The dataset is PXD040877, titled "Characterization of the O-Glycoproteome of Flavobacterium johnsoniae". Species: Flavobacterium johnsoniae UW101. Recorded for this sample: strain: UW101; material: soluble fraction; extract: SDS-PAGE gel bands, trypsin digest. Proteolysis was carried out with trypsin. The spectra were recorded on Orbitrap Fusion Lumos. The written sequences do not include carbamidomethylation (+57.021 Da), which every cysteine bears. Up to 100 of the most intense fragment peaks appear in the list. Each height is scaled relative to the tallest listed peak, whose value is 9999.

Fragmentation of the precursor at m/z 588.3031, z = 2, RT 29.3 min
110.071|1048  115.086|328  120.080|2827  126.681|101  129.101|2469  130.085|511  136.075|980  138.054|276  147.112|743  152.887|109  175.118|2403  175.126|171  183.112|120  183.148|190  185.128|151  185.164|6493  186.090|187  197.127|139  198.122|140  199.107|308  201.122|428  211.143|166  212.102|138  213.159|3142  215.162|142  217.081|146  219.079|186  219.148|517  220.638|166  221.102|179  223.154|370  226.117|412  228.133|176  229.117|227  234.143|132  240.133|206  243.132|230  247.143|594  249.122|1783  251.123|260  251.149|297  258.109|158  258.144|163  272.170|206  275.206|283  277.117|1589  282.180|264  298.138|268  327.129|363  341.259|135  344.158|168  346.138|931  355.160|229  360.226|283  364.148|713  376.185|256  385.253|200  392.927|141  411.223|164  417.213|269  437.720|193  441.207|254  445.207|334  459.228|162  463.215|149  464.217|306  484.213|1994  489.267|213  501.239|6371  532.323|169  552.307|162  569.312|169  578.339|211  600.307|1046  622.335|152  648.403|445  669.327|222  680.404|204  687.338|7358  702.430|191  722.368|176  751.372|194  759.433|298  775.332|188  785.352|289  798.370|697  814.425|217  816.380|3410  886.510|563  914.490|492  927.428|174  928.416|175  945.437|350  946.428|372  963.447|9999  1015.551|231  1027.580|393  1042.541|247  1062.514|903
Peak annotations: y1+ at 175.118; y4+ at 501.239; y5+ at 600.307; y6+ at 687.338; y7+ at 816.380; y8+ at 963.447; y9+ at 1062.514; b2+ at 213.159; b3+ at 360.226; b4+ at 489.267; y4-NH3+ at 484.213; y6-H2O+ at 669.327; y7-H2O+ at 798.370; y8-H2O+ at 945.437; y8-NH3+ at 946.428; a2+ at 185.164; int(VP) at 197.127; int(PN) at 212.102; int(ES) at 217.081; int(VF-CO) at 219.148; int(VF) at 247.143; int(FE-CO) at 249.122; int(FE) at 277.117; int(PND) at 327.129; int(FES-H2O) at 346.138; int(FES) at 364.148; int(VFE) at 376.185; int(VFES) at 463.215; immonium F at 120.080
Putative peptide: IVFESVPNDR
How sure: confident
Lower-ranked matches: n/a
Elemental formula: C52H82N14O17
Calculated monoisotopic mass: 1174.5982 Da
Precursor error: -5.6 ppm
Backbone bonds with an ion: 7 of 9
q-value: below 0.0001
From protein: TatD-related deoxyribonuclease (Fjoh_2775, A5FG79)
Protein positions: 162-171
Protein's organism: Flavobacterium johnsoniae